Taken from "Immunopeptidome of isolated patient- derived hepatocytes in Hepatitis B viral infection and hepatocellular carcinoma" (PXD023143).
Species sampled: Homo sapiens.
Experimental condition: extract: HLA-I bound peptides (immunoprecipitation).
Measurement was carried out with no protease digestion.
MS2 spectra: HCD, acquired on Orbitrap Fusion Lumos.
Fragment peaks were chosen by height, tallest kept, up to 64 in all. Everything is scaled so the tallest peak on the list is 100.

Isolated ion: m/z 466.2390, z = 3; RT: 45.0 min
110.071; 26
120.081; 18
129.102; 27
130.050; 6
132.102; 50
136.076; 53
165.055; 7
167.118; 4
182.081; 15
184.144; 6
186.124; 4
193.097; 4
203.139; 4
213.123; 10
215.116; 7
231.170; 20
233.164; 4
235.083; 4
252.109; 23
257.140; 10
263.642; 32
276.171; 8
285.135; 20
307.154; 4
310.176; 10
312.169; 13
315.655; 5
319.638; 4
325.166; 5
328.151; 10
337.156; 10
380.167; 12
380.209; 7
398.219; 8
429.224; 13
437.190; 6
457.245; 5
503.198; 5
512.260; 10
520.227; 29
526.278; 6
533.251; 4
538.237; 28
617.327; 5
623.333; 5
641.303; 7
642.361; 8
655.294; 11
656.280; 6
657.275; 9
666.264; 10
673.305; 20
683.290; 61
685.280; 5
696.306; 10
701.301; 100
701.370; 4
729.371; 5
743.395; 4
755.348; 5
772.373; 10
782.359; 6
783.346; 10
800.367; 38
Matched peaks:
| m/z | ion |
|---|---|
| 182.081 | y1 +Y |
| 310.176 | y2 +K |
| 457.245 | y3 +F |
| 642.361 | y5 +GK |
| 285.135 | b2 +HF |
| 398.219 | b3 +L |
| 512.260 | b4 +N |
| 641.303 | b5 +E |
| 755.348 | b6 +N |
| 380.209 | b3-H2O |
| 257.140 | a2 |
| 110.071 | imm(H) |
| 120.081 | imm(F) |
| 136.076 | imm(Y) |
Peptide candidates:
#1 HFLNENGKFKY [confident, 99%]
Mods: none | Formula: C66H93N17O17 | Error: +1.2 ppm | Intensity explained: 23% | Bonds covered: 8 of 10 | From protein: Cytochrome P450 2E1 (CYP2E1, P05181) | Species: Homo sapiens